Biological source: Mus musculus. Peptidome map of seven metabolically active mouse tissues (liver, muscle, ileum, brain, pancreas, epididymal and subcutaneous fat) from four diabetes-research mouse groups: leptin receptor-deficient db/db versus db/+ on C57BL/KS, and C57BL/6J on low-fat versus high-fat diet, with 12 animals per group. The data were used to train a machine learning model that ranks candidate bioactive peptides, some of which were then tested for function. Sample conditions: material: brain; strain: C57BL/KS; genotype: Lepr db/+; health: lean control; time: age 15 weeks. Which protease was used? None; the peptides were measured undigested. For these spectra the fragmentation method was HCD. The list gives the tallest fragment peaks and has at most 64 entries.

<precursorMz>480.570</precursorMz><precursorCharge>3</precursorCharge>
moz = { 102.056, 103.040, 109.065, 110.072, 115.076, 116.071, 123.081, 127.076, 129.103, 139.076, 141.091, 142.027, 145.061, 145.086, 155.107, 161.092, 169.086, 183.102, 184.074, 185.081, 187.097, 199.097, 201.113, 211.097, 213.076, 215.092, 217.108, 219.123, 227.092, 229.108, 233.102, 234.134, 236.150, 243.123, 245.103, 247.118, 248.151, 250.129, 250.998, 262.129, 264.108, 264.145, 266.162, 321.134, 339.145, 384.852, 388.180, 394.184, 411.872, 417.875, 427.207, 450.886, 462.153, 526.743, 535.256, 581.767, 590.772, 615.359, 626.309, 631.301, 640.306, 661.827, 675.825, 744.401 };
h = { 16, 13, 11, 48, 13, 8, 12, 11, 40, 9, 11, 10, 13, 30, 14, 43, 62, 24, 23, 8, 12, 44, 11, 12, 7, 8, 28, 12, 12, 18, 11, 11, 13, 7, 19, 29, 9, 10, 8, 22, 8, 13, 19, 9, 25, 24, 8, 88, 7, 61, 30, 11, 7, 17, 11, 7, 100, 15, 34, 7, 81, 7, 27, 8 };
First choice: HKDGEEEARQVAA, probability 98%
PTMs: none
Molecular formula: C58H94N20O23
Theoretical neutral mass: 1438.6801 Da
Share of listed intensity explained: 30%
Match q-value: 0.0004
Taxon: Mus musculus
Neutral mass: 1438.688 Da
Residues whose order the peaks leave open: H1-K2, D3-E6, A8-R9
Peaks accounted for: 102.056 Imm-E | 110.072 Imm-H | 161.092 y2 | 211.097 b4-NH3²⁺ | 248.151 b2-H2O | 266.162 b2 | 526.743 b9²⁺ | 581.767 b10-H2O²⁺ | 590.772 b10²⁺ | 615.359 y6 | 631.301 b11-H2O²⁺ | 640.306 b11²⁺ | 675.825 b12²⁺ | 744.401 y7